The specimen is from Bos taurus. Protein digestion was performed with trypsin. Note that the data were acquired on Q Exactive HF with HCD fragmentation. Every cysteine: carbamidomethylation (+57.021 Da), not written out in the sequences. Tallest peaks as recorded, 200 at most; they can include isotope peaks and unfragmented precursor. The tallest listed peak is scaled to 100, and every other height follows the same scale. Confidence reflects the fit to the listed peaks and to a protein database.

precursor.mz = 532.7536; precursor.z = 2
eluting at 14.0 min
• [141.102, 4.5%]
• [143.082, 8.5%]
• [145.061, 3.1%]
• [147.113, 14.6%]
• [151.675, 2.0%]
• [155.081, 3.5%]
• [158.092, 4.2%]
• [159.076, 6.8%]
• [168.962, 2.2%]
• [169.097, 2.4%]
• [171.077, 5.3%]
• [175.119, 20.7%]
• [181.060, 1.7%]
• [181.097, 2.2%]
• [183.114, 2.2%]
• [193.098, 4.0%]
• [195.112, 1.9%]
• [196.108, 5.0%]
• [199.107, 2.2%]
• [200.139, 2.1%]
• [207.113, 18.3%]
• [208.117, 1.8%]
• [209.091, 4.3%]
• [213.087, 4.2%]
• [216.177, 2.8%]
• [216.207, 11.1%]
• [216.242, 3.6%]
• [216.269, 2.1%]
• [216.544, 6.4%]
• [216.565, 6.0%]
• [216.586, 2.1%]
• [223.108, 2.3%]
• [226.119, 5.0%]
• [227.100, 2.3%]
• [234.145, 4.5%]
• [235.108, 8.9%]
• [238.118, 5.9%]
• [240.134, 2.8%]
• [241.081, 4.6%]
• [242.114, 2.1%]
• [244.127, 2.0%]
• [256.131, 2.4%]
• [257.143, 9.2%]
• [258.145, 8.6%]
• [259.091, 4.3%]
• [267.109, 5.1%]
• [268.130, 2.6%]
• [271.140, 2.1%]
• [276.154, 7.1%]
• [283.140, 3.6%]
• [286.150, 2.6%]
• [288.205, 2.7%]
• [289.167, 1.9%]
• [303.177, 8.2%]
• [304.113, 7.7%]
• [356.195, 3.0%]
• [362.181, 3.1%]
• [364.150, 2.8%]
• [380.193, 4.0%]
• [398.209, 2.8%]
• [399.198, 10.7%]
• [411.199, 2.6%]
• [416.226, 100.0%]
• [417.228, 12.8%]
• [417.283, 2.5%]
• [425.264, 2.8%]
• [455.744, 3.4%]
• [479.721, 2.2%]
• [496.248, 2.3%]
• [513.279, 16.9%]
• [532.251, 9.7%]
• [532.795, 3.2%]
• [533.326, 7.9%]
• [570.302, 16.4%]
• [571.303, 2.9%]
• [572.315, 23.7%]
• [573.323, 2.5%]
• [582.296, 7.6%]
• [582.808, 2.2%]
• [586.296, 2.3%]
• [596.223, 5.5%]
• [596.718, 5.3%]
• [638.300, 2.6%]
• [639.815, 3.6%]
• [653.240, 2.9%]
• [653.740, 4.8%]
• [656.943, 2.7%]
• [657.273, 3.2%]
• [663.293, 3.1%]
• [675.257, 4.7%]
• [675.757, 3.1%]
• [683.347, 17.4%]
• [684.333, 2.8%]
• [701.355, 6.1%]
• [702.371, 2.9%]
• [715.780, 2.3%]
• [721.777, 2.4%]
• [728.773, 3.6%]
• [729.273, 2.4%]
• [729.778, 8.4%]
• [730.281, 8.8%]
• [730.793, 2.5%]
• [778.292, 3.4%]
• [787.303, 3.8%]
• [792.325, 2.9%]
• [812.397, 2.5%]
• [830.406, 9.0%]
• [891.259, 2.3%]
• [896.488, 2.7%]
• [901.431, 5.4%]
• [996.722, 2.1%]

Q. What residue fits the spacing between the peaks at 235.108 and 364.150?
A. They sit 129.042 apart, and that matches glutamate (E) (residue mass 129.043).

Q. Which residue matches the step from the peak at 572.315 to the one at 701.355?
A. Subtraction gives 129.040, which matches the residue mass of glutamate (E) (129.043).

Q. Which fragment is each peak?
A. 158.092 (y1-NH3), 175.119 (y1), 207.113 (a2), 208.117 (a2 M+1), 235.108 (b2), 364.150 (b3), 572.315 (y5), 573.323 (y5 M+1), 683.347 (y6-H2O), 684.333 (y6-NH3), 701.355 (y6), 812.397 (y7-H2O), 830.406 (y7), 901.431 (y8)

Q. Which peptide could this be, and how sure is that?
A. YAEEPAQTR
Conf.: good
Close rivals: none in contention

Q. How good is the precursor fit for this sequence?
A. Calculation gives m/z 532.7540, hence an error of -0.7 ppm.

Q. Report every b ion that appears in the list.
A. b2 and b3.

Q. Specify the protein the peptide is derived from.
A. Paternally-expressed gene 3 protein (PEG3, A0A3Q1LMU6), residues 1613 to 1621.